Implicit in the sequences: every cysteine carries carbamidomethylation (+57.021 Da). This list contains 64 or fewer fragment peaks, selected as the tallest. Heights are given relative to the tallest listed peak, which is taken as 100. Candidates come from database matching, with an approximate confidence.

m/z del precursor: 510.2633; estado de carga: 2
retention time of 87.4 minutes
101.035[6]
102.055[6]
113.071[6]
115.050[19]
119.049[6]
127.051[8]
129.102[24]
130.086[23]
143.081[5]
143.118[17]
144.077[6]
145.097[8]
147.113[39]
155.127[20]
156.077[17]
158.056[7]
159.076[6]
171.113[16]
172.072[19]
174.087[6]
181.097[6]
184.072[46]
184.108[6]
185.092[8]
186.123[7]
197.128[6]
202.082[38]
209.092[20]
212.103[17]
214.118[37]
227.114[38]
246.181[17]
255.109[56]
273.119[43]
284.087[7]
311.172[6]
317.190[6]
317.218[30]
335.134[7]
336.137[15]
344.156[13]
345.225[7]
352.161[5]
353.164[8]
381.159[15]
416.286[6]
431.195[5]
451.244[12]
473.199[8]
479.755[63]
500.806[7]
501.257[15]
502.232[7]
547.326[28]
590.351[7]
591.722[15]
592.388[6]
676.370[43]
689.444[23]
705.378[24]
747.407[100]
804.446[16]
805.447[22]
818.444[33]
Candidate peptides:
- (+43.01)-GTAAEMVAVK, probability 0.99
Modifications: carbamylation on the N-terminus
Precursor error: +0.3 ppm
Bond coverage: 9 of 9
Neutral mass: 1018.512 Da
Ions assigned: b1+ 101.04 | E immonium 102.06 | y1-H2O+ 129.10 | y1-NH3+ 130.09 | int. AA 143.08 | int. VA-CO 143.12 | y1+ 147.11 | int. VA 171.11 | a2+ 174.09 | b2-H2O+ 184.07 | b2+ 202.08 | y2+ 246.18 | b3-H2O+ 255.11 | b3+ 273.12 | y3+ 317.22 | b4+ 344.16 | y4+ 416.29 | int. AEMV 431.20 | y9-H2O++ 451.24 | b5+ 473.20 | precursor-H2O++ 501.26 | y5+ 547.33 | y6+ 676.37 | y7+ 747.41 | y8+ 818.44

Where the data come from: Derived from Homo sapiens. Sample details: material: cells; strain: 143B.TK- and its rho0 derivative (mixed); method: SILAC labelling, Q Exactive; silac mix: rho0 cells versus parental 143B.TK- cells. Protein digestion was performed with trypsin. Peptides were fragmented with HCD.